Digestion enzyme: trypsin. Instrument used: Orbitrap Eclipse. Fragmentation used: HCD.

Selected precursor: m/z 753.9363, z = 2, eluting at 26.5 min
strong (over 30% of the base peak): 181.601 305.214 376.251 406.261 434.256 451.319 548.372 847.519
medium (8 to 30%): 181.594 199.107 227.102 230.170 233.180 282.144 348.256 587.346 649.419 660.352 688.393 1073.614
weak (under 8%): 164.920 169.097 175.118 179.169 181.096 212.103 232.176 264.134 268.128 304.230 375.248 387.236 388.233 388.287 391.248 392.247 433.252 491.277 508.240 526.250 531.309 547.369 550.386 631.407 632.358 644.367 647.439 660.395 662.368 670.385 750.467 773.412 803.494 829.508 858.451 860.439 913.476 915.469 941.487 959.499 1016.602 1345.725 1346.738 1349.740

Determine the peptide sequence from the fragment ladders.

A neutral mass of 1505.858 Da follows from the precursor at m/z 753.9363 with charge 2+.

y ions: C-terminus first, starting mass water plus a proton (19.018):
y1 451.319: +432.301 = K(+304.21)
y2 548.372: +97.053 = P
y3 649.419: +101.047 = T
y4 750.467: +101.048 = T
y5 847.519: +97.052 = P
y7 1073.614: +226.095 = perhaps E + P (order unknown)
From the end of the y ladder to the whole peptide (MH+): 433.25 = E with the terminal +304.21

Series: b; read from: N-terminus; start: a proton (1.007):
b1 434.256: +433.249 = E with the terminal +304.21
b2 531.309: +97.053 = P
b3 660.352: +129.043 = E
b5 858.451: +198.099 = perhaps P + T (order unknown)
b6 959.499: +101.048 = T
Going from the last b ion to the whole peptide (MH+ minus water): 529.36 = perhaps K(+304.21) + P (order unknown)

The peptide assignment is [+304.2071]-EPEPTTPK[+304.2071], for which the calculated mass is 1505.859 Da.

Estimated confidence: very strong, 99%
Fragment assignments: 451.32 y1, 548.37 y2, 649.42 y3, 750.47 y4, 847.52 y5, 1073.61 y7, 434.26 b1, 531.31 b2, 660.35 b3, 858.45 b5, 959.50 b6, 631.41 y3-H2O, 829.51 y5-H2O, 941.49 b6-H2O, 406.26 a1, 632.36 a3, 181.10 int. PT-H2O, 199.11 int. PT, 227.10 int. PE, 526.25 int. PEPTT, 305.21 cleaved tag